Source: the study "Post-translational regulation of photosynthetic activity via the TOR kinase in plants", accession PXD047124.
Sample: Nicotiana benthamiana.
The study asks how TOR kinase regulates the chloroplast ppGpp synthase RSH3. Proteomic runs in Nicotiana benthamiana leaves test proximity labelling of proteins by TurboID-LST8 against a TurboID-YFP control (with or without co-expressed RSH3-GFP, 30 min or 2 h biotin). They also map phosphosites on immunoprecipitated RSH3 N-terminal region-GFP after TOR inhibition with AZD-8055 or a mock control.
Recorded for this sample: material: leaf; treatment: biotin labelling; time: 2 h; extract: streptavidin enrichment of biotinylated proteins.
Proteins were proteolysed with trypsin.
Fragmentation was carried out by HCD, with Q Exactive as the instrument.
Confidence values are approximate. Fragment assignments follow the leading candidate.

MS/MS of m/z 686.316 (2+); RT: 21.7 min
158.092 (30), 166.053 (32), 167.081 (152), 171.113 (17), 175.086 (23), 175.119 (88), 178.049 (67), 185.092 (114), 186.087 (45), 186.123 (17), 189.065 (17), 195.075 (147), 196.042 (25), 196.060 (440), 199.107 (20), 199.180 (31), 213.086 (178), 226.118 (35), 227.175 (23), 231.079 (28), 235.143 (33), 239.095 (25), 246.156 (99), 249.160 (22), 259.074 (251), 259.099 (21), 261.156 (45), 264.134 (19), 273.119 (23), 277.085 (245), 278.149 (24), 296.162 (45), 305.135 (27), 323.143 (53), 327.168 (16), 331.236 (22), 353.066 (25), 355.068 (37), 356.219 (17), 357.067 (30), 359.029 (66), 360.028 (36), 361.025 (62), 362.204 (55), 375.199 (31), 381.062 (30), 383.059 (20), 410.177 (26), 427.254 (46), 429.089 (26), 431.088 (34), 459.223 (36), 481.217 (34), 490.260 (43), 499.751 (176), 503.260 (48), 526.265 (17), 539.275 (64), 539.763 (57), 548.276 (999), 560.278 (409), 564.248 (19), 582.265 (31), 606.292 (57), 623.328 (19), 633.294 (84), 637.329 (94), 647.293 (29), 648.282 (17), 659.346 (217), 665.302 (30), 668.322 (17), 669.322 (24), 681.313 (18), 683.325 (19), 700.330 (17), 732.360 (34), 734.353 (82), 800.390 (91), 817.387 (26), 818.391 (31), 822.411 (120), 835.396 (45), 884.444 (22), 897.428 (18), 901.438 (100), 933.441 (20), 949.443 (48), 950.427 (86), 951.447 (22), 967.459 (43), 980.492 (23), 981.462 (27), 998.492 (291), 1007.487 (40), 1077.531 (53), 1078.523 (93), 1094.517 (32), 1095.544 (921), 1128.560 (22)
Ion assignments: y2+ +NK at 261.156, y3+ +T at 362.204, y4+ +Q at 490.260, y5+ +F at 637.329, y6+ +Y at 800.390, y7+ +T at 901.438, y8+ +P at 998.492, y8++ at 499.751, y9+ +P at 1095.544, y9++ at 548.276, b2+ +EM[Oxidation] at 277.085, y8-NH3+ at 981.462, y9-H2O+ at 1077.531, y9-NH3+ at 1078.523, y9-H2O++ at 539.275, y9-NH3++ at 539.763, b2-CH4SO+ at 213.086, b2-H2O+ at 259.074, int. PT-CO at 171.113, int. PT at 199.107, int. PPT-H2O at 278.149, int. PPT at 296.162, int. PPTY at 459.223, int. PPTYF at 606.292, int. PPTYFQ at 734.353
Possible peptides:
- EM[Oxidation]PPTYFQTNK (secure, 99%)
PTMs: oxidation on M2
Formula: C61H90N14O20S
Theoretical neutral mass: 1370.6177 Da
Share of listed intensity explained: 51%
Precursor neutral mass: 1370.617 Da